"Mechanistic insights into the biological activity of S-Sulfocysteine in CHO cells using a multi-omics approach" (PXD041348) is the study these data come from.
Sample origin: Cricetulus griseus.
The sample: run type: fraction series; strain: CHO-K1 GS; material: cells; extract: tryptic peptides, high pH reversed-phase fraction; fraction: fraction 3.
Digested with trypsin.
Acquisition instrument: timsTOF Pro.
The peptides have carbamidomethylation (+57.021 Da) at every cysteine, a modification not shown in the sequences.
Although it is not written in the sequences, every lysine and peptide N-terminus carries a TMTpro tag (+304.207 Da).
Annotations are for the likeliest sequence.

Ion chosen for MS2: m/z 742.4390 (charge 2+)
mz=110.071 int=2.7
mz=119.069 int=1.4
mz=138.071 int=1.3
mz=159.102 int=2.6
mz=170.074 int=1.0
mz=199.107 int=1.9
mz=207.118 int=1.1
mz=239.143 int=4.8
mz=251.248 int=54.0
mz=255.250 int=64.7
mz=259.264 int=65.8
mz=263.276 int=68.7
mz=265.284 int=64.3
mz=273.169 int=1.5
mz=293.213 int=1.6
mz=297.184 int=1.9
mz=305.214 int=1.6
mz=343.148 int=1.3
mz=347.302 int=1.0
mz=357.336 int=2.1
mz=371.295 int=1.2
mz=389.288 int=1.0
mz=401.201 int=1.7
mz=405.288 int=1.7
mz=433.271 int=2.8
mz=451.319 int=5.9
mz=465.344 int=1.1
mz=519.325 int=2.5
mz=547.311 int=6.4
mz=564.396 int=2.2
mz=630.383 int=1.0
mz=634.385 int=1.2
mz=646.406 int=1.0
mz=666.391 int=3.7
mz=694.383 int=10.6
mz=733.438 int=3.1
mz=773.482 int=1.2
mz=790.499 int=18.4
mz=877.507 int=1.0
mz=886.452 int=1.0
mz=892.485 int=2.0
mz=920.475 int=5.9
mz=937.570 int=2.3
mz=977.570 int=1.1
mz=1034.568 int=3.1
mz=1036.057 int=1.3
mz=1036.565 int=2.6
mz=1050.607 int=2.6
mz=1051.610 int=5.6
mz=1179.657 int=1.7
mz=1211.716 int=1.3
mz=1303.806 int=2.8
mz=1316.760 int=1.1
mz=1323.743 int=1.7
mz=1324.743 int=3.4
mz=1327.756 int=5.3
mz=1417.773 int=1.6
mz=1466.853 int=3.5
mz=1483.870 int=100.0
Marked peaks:
451.319: y1
564.396: y2
790.499: y4
937.570: y5
1051.610: y6
433.271: b1
547.311: b2
694.383: b3
920.475: b5
773.482: y4-NH3
1034.568: y6-NH3
519.325: a2
666.391: a3
892.485: a5
733.438: prec-H2O^2+
1483.870: prec
305.214: intact tag
Rank 1: QNFPELK
Estimated confidence: probable
Also possible: none
Modified residues: only the fixed ones | Formula: C56[13C]14H112N12[15N]4O18 | Mass error: -3.8 ppm | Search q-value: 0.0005 | Protein match: Uroporphyrinogen decarboxylase (Urod, G3GYQ9) | Position in protein: 9-15 | Taxon: Cricetulus griseus | Order not shown by the fragments: P4-E5